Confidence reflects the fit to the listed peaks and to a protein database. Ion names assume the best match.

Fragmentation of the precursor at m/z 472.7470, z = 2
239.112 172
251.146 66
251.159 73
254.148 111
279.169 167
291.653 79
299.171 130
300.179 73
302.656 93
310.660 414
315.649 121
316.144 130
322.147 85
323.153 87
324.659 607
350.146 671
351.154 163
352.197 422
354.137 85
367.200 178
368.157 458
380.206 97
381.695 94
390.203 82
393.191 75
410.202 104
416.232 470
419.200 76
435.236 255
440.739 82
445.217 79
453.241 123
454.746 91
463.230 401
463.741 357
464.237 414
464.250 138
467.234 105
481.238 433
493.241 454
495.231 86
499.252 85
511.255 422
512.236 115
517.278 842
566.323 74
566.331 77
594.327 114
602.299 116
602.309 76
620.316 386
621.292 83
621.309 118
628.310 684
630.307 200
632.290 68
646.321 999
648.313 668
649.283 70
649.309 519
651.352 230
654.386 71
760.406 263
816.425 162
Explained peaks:
- y2, 279.17
- b3, 299.17
- b6-H2O²⁺, 324.66
- int. ETH-H2O, 350.15
- int. THL, 352.20
- int. ETH, 368.16
- y6²⁺, 380.21
- b7-NH3²⁺, 381.70
- b7²⁺, 390.20
- b4-H2O, 410.20
- y3, 416.23
- p-H2O²⁺, 463.74
- p-NH3²⁺, 464.24
- int. IETH, 481.24
- b5-H2O, 511.26
- b5-NH3, 512.24
- y4, 517.28
- y5-H2O, 628.31
- y5, 646.32
- b6-H2O, 648.31
- y7, 816.43
Assignment: QGIETHLF
Match confidence: 99%
PTMs: none | Intensity explained: 57% | Protein: Beta-1-syntrophin (Sntb1, Q99L88) | Protein positions: 405-412 | Neutral mass: 943.479 Da | Order not fixed by the main ion series: none

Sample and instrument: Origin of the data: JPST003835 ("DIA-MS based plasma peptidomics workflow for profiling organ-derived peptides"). Sample origin: Mus musculus. Experimental condition: material: plasma; extract: endogenous peptide extract. Digestion: none; peptides measured without protease treatment. The mass spectrometer used for acquisition was timsTOF HT.